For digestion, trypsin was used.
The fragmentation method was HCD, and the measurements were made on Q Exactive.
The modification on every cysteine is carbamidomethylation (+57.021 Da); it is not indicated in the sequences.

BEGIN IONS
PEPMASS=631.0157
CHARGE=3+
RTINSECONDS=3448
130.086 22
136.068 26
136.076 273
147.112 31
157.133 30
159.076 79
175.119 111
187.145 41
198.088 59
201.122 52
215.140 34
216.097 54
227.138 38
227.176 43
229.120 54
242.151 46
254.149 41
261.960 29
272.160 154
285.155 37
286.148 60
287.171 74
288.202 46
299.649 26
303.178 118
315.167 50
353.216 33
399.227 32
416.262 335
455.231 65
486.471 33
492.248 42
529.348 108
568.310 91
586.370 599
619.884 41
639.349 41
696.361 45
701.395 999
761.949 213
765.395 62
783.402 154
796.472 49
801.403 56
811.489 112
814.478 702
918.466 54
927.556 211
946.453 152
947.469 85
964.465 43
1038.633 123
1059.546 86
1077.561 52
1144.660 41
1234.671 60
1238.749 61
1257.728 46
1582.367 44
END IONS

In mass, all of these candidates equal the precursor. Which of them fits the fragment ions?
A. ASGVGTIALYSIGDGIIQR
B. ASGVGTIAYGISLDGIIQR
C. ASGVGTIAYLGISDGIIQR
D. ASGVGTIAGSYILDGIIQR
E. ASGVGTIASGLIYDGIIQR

Option D.

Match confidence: very strong, 99%
Peak identities: 136.076 = imm(Y), 159.076 = b2+, 175.119 = y1+, 187.145 = internal TI-CO, 198.088 = b3-H2O+, 201.122 = internal LD-CO, 215.140 = internal TI, 216.097 = b3+, 227.176 = internal IL, 229.120 = internal LD, 242.151 = internal IQ, 254.149 = internal GTI-H2O, 272.160 = internal GTI, 286.148 = y2-NH3+, 287.171 = a4+, 303.178 = y2+, 315.167 = b4+, 399.227 = y7-NH3++, 416.262 = y3+, 455.231 = b6-H2O+, 529.348 = y4+, 568.310 = b7-H2O+, 586.370 = y5+, 639.349 = b8-H2O+, 696.361 = b9-H2O+, 701.395 = y6+, 783.402 = b10-H2O+, 796.472 = y7-H2O+, 801.403 = b10+, 814.478 = y7+, 927.556 = y8+, 946.453 = b11-H2O+, 964.465 = b11+, 1059.546 = b12-H2O+, 1077.561 = b12+, 1234.671 = y11+